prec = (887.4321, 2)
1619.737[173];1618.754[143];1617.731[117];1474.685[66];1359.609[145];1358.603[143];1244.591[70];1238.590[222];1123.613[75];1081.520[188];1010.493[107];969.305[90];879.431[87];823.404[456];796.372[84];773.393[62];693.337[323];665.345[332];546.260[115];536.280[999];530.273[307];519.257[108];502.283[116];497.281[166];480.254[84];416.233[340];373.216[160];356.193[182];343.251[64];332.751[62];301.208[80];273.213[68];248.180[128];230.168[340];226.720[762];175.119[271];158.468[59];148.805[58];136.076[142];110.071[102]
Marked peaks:
ion	m/z
y1	175.119
y3	373.216
y4	536.280
y9	1081.520
y10	1244.591
y11	1358.603
b1	301.208
b2	416.233
b3	530.273
b4	693.337
b7	1010.493
b9	1238.590
y3-NH3	356.193
y4-NH3	519.257
a1	273.213
a3	502.283
a4	665.345
PYGID internal	546.260
Y immonium	136.076
cleaved tag	230.168
y11 isotope	1359.609
What it could be:
1. [TMT6plex]-ADNYPYGIDYPTR	near certain, 99%
Chemical formula: C78[13C]4H117N18[15N]O25
Theoretical neutral mass: 1772.8573 Da
Bond coverage: 8 of 12
Stretches of unproven order: P5-G7, I8-D9, P11-T12

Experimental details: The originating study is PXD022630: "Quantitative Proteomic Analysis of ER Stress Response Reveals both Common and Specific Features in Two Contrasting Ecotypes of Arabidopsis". The biological source of the sample is Arabidopsis thaliana. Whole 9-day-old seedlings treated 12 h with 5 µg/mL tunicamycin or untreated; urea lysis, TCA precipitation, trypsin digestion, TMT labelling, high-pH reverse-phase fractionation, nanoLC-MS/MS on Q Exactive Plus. The sample: material: whole seedlings. Proteins were subjected to digestion with trypsin. Method used for fragmentation: HCD.